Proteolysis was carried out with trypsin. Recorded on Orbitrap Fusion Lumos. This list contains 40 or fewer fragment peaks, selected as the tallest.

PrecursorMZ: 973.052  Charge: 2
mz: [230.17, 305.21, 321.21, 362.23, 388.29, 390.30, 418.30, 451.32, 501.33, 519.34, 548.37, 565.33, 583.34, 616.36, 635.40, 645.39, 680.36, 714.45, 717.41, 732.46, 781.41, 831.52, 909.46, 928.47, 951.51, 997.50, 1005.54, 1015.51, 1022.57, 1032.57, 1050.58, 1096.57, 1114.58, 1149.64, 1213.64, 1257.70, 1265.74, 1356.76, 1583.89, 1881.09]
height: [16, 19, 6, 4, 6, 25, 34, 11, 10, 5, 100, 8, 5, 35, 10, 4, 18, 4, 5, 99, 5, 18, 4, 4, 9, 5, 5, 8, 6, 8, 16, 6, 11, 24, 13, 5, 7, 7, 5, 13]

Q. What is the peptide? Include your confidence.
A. [TMTpro]-IM[Oxidation]N[Deamidated]TFSVVPSPK[TMTpro]
Probability: 99%

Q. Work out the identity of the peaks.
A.
305.21  tag ion
390.30  a1
418.30  b1
451.32  y1
501.33  b2-CH4SO
548.37  y2
565.33  b2
616.36  b3-CH4SO
635.40  y3
680.36  b3
714.45  y4-H2O
717.41  b4-CH4SO
732.46  y4
781.41  b4
831.52  y5
928.47  b5
951.51  b6-CH4SO
997.50  b6-H2O
1015.51  b6
1050.58  b7-CH4SO
1096.57  b7-H2O
1114.58  b7
1149.64  b8-CH4SO
1213.64  b8
1265.74  y9

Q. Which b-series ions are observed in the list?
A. b1, b2, b3, b4, b5, b6, b7 and b8.